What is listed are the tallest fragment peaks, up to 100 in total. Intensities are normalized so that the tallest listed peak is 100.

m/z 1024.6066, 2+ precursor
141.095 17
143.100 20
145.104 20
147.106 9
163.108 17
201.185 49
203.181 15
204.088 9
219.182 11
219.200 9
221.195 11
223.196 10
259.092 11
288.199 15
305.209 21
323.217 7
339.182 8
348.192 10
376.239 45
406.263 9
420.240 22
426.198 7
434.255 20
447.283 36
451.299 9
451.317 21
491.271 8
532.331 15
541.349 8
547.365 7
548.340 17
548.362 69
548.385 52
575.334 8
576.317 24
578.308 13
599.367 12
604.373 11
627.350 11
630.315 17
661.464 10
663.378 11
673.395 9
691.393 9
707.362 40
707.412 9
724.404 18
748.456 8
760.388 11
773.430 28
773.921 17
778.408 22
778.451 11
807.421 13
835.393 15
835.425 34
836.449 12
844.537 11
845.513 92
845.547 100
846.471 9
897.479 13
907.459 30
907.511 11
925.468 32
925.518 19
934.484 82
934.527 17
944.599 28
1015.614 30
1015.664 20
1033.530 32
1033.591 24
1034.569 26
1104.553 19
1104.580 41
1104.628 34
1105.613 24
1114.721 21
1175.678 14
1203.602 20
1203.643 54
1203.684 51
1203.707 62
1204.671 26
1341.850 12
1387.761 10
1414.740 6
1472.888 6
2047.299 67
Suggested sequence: (itraq8)-AAEMQVVAVPSLPK(itraq8)
Estimated confidence: 99%
Modified residues: an iTRAQ 8-plex tag on the N-terminus and an iTRAQ 8-plex tag on K14 | Molecular formula: C78[13C]14H158N22[15N]2O25S | Explained intensity: 32% | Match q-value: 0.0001 | Observed mass: 2047.199 Da
Annotated peaks: b2 = 447.283 | y1 = 451.317 | a3 = 548.340 | y2 = 548.362 | y3 = 661.464 | b4 = 707.362 | b5 = 835.425 | y5 = 845.547 | b6 = 934.484 | y6 = 944.599 | p-H2O^2+ = 1015.614 | y7 = 1015.664 | b8 = 1104.580 | y8 = 1114.721 | a9 = 1175.678 | b9 = 1203.684 | y10 = 1341.850 | b11 = 1387.761 | y11 = 1472.888

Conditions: The sample was sourced from Arachis hypogaea. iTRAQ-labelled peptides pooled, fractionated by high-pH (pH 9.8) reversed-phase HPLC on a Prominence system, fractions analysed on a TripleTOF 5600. Sample details: run type: fraction series; material: shell; extract: high-pH reversed-phase peptide fraction; itraq channels: mixed treatment conditions. Protein digestion was performed with trypsin. Run on TripleTOF 5600.